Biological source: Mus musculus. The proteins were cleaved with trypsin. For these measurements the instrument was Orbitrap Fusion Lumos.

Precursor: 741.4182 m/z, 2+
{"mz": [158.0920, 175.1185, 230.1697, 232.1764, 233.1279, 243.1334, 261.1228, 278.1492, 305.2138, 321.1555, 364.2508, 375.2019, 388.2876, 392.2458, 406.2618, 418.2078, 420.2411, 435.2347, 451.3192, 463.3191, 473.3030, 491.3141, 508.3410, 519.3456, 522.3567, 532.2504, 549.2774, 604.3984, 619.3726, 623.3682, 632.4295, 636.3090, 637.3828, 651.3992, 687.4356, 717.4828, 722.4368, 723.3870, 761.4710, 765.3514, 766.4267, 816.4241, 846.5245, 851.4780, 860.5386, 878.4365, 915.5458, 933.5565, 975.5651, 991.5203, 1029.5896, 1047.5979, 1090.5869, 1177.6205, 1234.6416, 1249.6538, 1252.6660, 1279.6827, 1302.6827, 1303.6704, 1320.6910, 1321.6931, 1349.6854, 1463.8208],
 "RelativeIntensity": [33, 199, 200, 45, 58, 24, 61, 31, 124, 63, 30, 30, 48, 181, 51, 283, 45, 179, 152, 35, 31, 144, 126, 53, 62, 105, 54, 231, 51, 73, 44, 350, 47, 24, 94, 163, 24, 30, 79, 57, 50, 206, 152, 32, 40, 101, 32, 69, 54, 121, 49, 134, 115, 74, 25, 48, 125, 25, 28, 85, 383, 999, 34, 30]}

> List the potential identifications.
#1 [+304.2071]-SVLLESNPYR, 0.99

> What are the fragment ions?
158.0920 (y1-17) | 175.1185 (y1) | 233.1279 (int PY-28) | 243.1334 (int LE) | 261.1228 (int PY) | 305.2138 (whole tag) | 321.1555 (y2-17) | 364.2508 (a1) | 392.2458 (b1) | 418.2078 (y3-17) | 435.2347 (y3) | 463.3191 (a2) | 473.3030 (b2-18) | 491.3141 (b2) | 532.2504 (y4-17) | 549.2774 (y4) | 604.3984 (b3) | 636.3090 (y5) | 717.4828 (b4) | 765.3514 (y6) | 846.5245 (b5) | 878.4365 (y7) | 915.5458 (b6-18) | 933.5565 (b6) | 991.5203 (y8) | 1029.5896 (b7-18) | 1047.5979 (b7) | 1090.5869 (y9)

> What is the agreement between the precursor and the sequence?
Theoretical m/z = 741.4178, thus error = +0.5 ppm.